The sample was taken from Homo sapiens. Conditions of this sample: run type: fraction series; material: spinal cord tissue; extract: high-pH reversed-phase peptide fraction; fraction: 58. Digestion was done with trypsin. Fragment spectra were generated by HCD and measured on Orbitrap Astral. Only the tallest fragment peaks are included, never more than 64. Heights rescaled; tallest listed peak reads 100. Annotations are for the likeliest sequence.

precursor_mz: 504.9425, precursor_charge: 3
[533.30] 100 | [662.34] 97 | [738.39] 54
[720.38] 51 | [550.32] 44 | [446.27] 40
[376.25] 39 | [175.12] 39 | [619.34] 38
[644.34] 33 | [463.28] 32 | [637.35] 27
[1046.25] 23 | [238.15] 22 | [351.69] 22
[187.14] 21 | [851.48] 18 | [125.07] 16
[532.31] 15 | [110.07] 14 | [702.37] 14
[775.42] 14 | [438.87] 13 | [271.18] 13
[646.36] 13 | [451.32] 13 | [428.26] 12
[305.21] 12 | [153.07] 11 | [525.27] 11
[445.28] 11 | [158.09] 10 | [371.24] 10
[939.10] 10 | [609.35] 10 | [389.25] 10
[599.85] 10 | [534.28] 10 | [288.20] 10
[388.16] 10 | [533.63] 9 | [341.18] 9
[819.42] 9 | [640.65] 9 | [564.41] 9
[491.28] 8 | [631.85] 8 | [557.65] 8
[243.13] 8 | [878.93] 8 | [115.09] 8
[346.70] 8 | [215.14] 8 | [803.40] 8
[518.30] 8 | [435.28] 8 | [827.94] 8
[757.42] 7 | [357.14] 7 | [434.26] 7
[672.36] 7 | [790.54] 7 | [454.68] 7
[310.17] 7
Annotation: 158.09: y1-NH3 | 175.12: y1 | 187.14: TL-CO internal | 215.14: TL internal | 243.13: LE internal | 271.18: y2-NH3 | 288.20: y2 | 305.21: cleaved tag | 371.24: y3-H2O | 376.25: b1 | 389.25: y3 | 428.26: y4-H2O | 435.28: a2 | 445.28: b2-H2O | 446.27: y4 | 463.28: b2 | 532.31: b3-H2O | 533.30: y5 | 550.32: b3 | 609.35: a4 | 619.34: b4-H2O | 637.35: b4 | 644.34: y6-H2O | 662.34: y6 | 720.38: b5-H2O | 738.39: b5 | 757.42: y7-H2O | 775.42: y7 | 851.48: b6
Possible peptides:
  [+304.2071]-ASSSTLESGTLR - 99%
Monoisotopic mass: 1511.8116 Da; Share of listed intensity explained: 68%; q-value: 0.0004; Organism: Homo sapiens; Measured neutral mass: 1511.806 Da; Order not shown by the fragments: none